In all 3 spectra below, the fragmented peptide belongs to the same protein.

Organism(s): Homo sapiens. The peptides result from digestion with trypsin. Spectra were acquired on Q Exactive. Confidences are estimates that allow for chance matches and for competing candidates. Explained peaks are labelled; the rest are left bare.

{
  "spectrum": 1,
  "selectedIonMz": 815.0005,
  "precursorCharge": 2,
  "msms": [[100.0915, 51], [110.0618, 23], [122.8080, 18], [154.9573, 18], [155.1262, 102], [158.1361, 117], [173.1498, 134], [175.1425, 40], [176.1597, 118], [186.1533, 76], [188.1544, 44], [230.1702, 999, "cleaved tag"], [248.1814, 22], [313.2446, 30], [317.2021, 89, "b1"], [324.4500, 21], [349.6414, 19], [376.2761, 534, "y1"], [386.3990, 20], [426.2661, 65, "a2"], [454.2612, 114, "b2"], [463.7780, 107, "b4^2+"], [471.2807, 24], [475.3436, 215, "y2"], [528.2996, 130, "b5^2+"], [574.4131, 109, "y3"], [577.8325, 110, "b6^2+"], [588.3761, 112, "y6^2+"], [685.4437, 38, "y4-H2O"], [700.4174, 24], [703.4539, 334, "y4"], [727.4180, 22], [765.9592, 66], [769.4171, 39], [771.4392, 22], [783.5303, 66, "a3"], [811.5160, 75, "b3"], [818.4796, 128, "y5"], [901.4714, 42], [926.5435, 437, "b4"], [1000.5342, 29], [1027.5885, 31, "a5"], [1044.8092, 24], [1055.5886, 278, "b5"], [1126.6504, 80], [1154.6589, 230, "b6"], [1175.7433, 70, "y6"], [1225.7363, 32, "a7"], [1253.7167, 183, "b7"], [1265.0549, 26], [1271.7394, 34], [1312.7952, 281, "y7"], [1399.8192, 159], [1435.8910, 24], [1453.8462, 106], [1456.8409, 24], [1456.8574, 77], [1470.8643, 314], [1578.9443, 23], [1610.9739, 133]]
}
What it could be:
1. [TMT6plex]-SHK[TMT6plex]DEVVK[TMT6plex]: almost certain, 99%

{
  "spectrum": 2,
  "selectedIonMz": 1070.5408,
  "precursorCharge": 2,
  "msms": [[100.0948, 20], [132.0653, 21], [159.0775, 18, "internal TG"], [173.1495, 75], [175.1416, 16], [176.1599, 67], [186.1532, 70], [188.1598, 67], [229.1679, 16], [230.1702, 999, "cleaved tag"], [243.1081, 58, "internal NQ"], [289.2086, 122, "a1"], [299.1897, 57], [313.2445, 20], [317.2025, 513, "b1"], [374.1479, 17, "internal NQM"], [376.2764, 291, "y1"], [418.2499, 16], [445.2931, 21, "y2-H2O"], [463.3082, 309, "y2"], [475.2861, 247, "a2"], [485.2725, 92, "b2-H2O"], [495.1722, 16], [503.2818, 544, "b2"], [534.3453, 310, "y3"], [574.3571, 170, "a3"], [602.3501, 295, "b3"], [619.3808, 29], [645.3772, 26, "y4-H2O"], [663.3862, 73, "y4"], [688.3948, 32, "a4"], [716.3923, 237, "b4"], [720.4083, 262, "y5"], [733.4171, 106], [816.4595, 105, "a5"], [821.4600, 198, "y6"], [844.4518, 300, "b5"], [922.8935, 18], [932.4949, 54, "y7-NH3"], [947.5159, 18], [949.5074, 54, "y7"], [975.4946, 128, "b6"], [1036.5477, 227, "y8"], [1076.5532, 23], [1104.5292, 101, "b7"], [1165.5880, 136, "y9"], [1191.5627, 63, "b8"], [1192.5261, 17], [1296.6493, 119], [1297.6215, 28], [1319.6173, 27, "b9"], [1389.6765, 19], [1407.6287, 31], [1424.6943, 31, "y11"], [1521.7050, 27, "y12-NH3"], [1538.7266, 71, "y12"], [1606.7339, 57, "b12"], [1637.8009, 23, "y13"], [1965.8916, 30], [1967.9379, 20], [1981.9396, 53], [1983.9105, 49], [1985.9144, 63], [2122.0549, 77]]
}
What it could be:
1. [TMT6plex]-SWVNQMESQTGEASK[TMT6plex]: almost certain, 99%

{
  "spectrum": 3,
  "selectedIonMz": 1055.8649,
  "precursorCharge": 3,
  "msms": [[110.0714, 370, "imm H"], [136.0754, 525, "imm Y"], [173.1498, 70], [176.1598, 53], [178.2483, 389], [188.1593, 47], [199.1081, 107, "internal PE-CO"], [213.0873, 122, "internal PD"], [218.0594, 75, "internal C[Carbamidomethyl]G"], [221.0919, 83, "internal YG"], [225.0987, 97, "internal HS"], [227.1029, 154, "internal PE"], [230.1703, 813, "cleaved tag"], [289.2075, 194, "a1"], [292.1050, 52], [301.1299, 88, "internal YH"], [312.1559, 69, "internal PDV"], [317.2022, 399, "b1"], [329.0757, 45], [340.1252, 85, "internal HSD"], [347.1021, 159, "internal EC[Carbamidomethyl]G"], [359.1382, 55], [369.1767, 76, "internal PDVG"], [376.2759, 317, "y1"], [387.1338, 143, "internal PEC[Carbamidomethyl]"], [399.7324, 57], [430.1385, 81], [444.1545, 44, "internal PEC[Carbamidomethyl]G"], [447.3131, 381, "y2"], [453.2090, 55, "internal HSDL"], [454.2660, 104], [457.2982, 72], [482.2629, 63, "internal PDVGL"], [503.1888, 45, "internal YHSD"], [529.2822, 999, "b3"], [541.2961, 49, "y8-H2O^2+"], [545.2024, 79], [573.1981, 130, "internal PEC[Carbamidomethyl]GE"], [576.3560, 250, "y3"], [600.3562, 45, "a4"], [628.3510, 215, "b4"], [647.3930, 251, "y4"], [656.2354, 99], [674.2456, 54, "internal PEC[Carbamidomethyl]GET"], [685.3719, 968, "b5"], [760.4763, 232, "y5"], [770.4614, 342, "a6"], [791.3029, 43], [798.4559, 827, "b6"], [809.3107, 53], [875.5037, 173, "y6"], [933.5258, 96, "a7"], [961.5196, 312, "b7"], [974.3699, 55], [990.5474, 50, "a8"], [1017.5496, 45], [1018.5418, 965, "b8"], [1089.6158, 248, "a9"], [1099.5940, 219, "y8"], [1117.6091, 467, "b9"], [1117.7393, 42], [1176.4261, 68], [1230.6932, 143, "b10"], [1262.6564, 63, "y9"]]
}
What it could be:
1. [TMT6plex]-SPDVGLYGVIPEC[Carbamidomethyl]GETYHSDLAEAK[TMT6plex]: almost certain, 99%

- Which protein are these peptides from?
  Ras GTPase-activating-like protein IQGAP1 (IQGAP1, P46940).